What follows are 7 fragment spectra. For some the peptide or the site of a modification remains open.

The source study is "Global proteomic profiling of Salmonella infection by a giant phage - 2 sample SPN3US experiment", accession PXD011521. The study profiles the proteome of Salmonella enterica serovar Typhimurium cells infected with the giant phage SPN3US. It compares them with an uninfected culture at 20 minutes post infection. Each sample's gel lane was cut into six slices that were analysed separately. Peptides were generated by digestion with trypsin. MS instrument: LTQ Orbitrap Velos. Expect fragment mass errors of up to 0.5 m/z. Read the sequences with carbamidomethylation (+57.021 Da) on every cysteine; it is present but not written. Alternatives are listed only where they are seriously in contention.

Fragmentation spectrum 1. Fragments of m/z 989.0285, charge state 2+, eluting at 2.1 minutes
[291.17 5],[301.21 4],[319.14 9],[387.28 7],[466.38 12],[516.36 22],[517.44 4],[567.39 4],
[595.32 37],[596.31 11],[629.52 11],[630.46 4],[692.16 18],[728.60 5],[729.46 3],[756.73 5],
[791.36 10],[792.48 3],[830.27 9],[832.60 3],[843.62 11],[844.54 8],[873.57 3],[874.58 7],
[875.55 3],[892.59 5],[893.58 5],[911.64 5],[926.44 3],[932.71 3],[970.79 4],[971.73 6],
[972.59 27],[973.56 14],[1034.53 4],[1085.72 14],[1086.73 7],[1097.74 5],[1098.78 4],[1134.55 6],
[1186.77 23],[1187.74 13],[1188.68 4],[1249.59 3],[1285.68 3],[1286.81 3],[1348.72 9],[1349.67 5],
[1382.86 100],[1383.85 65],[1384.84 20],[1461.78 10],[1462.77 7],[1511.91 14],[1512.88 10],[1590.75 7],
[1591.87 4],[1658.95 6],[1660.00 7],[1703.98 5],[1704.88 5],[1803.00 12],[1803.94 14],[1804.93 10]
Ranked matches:
* [Acetyl]-LYFEPVTLEDVLEIVR - 0.90
Monoisotopic mass: 1976.0506 Da | Observed mass: 1976.042 Da
Interpreted peaks:
a2+	291.17
b2-H2O+	301.21
b2+	319.14
y3+	387.28
b3+	466.38
y4+	516.36
y4+ 13C	517.44
a4+	567.39
b4+	595.32
b4+ 13C	596.31
y5+	629.52
y5+ 13C	630.46
y12++	692.16
y6+	728.60
y6+ 13C	729.46
b6+	791.36
b6+ 13C	792.48
y14++	830.27
y7+	843.62
b7-H2O+	874.58
b7-H2O+ 13C	875.55
b7+	892.59
y15++	911.64
y8+	972.59
y8+ 13C	973.56
y9+	1085.72
y9+ 13C	1086.73
b9+	1134.55
y10+	1186.77
y10+ 13C	1187.74
b10+	1249.59
y11+	1285.68
y11+ 13C	1286.81
b11+	1348.72
b11+ 13C	1349.67
y12+	1382.86
y12+ 13C	1383.85
b12+	1461.78
b12+ 13C	1462.77
y13+	1511.91
y13+ 13C	1512.88
b13+	1590.75
b13+ 13C	1591.87
y14+	1658.95
y14+ 13C	1660.00
b14+	1703.98
b14+ 13C	1704.88
b15+	1803.00
b15+ 13C	1803.94

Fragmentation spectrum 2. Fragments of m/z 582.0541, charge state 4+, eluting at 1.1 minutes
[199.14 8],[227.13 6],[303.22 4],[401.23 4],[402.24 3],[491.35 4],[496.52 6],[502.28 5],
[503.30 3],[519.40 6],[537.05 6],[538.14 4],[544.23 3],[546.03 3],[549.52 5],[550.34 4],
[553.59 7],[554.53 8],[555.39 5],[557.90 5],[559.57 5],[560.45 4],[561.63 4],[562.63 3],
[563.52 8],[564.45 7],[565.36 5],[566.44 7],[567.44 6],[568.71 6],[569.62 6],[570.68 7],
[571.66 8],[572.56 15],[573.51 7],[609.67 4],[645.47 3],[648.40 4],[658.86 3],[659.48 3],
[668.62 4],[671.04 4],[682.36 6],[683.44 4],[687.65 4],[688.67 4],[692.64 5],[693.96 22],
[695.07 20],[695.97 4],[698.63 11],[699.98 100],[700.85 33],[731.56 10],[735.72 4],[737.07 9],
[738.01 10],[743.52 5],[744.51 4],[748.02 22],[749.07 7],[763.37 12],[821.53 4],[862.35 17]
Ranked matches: no reliable match
Observed mass: 2324.187 Da

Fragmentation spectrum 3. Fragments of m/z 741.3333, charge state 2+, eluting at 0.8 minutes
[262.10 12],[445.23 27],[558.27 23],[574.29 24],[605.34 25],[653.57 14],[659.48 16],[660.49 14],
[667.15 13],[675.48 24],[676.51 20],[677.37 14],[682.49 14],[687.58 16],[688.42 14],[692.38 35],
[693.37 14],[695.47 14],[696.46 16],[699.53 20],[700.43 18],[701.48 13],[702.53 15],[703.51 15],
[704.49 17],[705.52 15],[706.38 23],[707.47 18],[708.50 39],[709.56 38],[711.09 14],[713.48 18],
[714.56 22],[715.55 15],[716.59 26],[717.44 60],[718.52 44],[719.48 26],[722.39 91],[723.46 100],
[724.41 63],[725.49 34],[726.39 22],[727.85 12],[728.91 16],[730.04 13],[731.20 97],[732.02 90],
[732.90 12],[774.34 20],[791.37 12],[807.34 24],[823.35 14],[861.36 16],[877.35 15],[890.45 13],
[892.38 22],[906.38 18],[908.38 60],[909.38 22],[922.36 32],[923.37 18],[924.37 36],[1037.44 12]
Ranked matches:
* LSDEITDSP[Oxidation]M[Oxidation]VDK - 0.55
Observed mass: 1480.652 Da
Interpreted peaks:
y2+	262.10
b4+	445.23
b5+	558.27
b6+	659.48
y6+	708.50
b7+	774.34
y7+	823.35
b8+	861.36
y8-H2O+	906.38
y8+	924.37
y9+	1037.44

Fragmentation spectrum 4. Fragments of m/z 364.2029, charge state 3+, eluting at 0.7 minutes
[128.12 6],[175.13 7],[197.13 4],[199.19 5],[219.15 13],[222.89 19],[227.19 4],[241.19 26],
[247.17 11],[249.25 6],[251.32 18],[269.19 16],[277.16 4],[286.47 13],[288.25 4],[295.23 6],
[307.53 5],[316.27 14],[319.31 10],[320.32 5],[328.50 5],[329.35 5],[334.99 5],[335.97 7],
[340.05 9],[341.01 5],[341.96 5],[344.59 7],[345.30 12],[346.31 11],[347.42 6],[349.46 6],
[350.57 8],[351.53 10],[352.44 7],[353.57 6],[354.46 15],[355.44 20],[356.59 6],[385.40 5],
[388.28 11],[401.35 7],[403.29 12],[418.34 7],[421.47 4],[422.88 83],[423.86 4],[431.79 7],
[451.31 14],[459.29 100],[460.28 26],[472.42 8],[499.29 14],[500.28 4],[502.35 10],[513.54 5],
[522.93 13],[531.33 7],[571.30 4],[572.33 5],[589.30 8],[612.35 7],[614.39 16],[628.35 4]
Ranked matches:
* M[Oxidation]VRVQ[Deamidated]AIEK - 0.85
Monoisotopic mass: 1089.5852 Da | Observed mass: 1089.587 Da
Interpreted peaks:
a2+	219.15
b2+	247.17
b5++	316.27
b3+	403.29
y7++	422.88
b4+	502.35
y5+	589.30

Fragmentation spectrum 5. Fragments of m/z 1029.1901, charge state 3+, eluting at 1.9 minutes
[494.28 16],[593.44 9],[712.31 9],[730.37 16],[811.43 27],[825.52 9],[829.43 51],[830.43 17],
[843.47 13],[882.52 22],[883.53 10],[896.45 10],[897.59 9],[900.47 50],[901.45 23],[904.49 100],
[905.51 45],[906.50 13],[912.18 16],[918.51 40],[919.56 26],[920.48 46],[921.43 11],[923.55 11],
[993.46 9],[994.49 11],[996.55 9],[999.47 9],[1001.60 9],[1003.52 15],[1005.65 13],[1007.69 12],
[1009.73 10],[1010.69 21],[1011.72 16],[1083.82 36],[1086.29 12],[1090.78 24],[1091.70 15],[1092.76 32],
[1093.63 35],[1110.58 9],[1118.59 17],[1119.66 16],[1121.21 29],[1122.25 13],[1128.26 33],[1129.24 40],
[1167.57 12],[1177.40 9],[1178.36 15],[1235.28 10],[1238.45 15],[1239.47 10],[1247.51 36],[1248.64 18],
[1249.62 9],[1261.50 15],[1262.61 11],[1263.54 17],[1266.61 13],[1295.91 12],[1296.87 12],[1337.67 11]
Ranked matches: unassigned
Observed mass: 3084.548 Da

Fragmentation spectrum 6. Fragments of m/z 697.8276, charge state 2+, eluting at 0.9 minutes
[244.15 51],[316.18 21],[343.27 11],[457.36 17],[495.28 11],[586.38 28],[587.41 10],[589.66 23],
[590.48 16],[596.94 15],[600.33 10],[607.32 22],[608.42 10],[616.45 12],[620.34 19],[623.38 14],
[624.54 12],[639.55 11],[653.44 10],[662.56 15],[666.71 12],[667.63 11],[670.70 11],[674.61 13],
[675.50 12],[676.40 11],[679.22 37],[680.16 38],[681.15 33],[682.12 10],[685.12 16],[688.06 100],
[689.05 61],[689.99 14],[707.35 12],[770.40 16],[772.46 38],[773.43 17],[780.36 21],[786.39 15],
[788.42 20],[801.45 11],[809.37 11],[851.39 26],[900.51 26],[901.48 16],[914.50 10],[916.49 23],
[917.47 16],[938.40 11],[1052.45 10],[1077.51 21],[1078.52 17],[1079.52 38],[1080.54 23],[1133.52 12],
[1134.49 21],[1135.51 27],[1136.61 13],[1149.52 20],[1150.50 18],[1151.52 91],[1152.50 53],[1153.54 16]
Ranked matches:
* TDVYQW[Oxidation]ENVPK - 0.70
Observed mass: 1393.641 Da
Interpreted peaks:
y2+	244.15
b3+	316.18
y3+	343.27
y4+	457.36
y5+	586.38
y5+ 13C	587.41
b5+	607.32
b5+ 13C	608.42
y6-H2O+	770.40
y6+	788.42
b6+	809.37
y7+	916.49
y7+ 13C	917.47
b7+	938.40
b8+	1052.45
y8+	1079.52
y8+ 13C	1080.54
b9-H2O+	1133.52
b9-NH3+	1134.49
b9+	1151.52
b9+ 13C	1152.50

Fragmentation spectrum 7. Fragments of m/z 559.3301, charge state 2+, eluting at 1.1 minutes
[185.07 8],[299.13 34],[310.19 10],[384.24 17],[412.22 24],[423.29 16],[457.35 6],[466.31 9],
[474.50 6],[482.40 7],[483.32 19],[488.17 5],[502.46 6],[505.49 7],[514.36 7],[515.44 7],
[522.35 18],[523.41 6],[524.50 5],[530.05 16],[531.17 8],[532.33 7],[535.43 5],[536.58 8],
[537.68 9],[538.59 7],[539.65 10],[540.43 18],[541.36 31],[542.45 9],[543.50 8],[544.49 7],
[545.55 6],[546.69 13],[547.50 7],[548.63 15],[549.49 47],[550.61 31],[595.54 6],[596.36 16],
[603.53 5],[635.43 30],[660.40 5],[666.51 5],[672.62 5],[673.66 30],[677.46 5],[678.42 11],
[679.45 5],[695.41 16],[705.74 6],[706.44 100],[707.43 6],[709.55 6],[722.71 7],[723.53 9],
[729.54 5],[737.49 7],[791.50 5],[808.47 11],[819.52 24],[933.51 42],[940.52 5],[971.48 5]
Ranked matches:
* [Delta:H(2)C(2)]-SANIALVLYK - 0.85
Monoisotopic mass: 1116.6543 Da | Observed mass: 1116.646 Da
Interpreted peaks:
b2+	185.07
b3+	299.13
y2+	310.19
a4+	384.24
b4+	412.22
y3+	423.29
b5-NH3+	466.31
b5+	483.32
y4+	522.35
y4+ 13C	523.41
b6+	596.36
y5+	635.43
b7-H2O+	677.46
b7-NH3+	678.42
b7-NH3+ 13C	679.45
b7+	695.41
y6+	706.44
y6+ 13C	707.43
b8-NH3+	791.50
b8+	808.47
y7+	819.52
y8+	933.51
b9+	971.48